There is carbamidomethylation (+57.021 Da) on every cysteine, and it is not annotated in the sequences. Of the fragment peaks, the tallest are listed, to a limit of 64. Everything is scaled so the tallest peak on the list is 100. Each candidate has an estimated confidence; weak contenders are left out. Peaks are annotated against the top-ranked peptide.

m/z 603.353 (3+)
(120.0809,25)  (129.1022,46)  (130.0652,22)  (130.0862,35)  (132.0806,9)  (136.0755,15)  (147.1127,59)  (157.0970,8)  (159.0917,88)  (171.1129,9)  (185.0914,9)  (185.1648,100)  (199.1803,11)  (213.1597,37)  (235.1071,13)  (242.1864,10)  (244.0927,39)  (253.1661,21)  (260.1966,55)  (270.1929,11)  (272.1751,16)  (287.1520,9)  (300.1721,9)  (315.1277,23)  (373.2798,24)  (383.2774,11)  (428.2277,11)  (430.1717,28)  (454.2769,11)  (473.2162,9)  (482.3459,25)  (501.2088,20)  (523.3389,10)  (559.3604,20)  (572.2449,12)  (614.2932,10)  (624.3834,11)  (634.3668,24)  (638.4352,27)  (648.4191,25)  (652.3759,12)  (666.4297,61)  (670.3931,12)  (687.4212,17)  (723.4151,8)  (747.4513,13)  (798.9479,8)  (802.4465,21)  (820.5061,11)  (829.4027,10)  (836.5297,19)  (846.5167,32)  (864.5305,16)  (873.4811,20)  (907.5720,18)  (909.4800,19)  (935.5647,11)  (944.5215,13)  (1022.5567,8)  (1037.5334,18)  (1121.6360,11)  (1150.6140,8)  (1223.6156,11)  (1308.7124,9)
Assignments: a2 at 185.1648, Imm-W at 159.0917, b6 at 666.4297, y1 at 147.1127, y2 at 260.1966, y1-H2O at 129.1022, internal DQ at 244.0927, b2 at 213.1597, y1-NH3 at 130.0862, b8-H2O at 846.5167, internal DQW at 430.1717, a6 at 638.4352, b6-H2O at 648.4191, b4 at 482.3459, y3 at 373.2798, internal ADQ at 315.1277, y6 at 802.4465, internal ADQW at 501.2088, y7 at 873.4811, y4 at 559.3604, a8 at 836.5297, a9 at 907.5720, y5 at 687.4212, internal WI-CO at 272.1751, b8 at 864.5305, y8 at 944.5215, y5-NH3 at 670.3931, internal LR at 270.1929, internal QWI at 428.2277, b9 at 935.5647, internal LRPS at 454.2769, internal LLR at 383.2774, b11 at 1121.6360, y2-H2O at 242.1864, internal WI at 300.1721, internal PS at 185.0914, internal PS-CO at 157.0970
Call: VLLRPSPTAADQWILK (prob. 99%)
Mods: none; Theoretical neutral mass: 1807.0356 Da; Share of listed intensity explained: 74%; Order taken from the database: V1-L2, L3-R4, P5-S6, P7-T8

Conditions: Cleaved with trypsin. Acquisition instrument: Q Exactive.